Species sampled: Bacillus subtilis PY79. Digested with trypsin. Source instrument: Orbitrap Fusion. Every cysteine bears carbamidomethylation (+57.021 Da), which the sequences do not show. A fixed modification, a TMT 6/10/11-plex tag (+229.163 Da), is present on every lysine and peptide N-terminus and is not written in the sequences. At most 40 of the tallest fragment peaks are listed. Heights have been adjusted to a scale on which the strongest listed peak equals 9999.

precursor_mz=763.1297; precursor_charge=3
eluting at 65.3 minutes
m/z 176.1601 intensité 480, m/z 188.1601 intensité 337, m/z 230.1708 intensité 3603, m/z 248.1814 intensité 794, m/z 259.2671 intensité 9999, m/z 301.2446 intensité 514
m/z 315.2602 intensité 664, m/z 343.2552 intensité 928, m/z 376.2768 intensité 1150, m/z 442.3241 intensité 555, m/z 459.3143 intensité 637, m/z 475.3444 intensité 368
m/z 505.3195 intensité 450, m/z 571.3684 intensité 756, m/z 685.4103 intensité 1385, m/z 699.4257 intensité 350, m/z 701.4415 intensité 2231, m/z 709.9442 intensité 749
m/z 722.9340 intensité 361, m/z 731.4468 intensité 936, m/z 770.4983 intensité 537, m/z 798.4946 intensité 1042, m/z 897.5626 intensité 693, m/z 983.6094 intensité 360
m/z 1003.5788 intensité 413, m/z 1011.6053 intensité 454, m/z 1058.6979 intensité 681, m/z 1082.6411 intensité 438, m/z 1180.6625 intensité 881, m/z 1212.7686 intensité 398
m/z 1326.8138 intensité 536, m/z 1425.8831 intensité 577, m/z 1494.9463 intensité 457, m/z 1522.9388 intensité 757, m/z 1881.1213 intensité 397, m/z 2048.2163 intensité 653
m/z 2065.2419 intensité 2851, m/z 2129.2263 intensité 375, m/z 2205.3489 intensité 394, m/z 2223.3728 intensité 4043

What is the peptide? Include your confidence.
1. LVENIVNAM[+15.9949]KPVEK - 99%

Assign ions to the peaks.
cleaved tag: 230.1708
a1: 315.2602
b1: 343.2552
y1: 376.2768
b2: 442.3241
y2: 505.3195
b3: 571.3684
b4: 685.4103
y4: 701.4415
a5: 770.4983
b5: 798.4946
b6: 897.5626
a7: 983.6094
b7: 1011.6053
y5: 1058.6979
b8: 1082.6411
y7-CH4SO: 1212.7686
y8-CH4SO: 1326.8138
y9-CH4SO: 1425.8831
b10-CH4SO: 1522.9388
y13-CH4SO: 1881.1213

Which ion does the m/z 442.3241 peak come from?
Ion b2 is the peak at m/z 442.3241: the first 2 residues (LV), charge 1+.

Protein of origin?
Vegetative catalase (katA, P26901), residues 436 to 449.

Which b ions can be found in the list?
b1, b2, b3, b4, b5, b6, b7 and b8.